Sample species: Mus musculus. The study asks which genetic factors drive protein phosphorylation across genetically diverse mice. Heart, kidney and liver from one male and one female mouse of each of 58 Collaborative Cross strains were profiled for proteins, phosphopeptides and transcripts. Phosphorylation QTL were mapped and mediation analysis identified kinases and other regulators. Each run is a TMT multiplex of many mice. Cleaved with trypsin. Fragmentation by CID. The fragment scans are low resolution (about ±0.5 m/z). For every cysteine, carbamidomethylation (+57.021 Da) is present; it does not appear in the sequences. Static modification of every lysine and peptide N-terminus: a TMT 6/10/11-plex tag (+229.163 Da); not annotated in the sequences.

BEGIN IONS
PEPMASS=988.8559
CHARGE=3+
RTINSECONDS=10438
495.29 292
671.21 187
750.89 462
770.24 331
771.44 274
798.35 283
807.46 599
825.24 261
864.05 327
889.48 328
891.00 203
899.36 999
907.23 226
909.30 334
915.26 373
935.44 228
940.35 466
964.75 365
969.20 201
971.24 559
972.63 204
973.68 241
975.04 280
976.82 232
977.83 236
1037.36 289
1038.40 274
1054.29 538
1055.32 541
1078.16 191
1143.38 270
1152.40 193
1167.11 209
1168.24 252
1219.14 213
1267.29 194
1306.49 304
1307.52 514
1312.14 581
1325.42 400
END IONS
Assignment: LDPSQPAVGNLT(+79.97)PVVLGPEELWPAR (about even, 55%)
Neutral mass: 2963.546 Da
Ion assignments: 1054.29 y9; 964.75 y17 2+; 770.24 b5; 899.36 b15 2+; 907.23 b16-H3PO4 2+; 935.44 b17-H3PO4 2+; 1037.36 b8 or y9-NH3; 1312.14 b22 2+ or y24 2+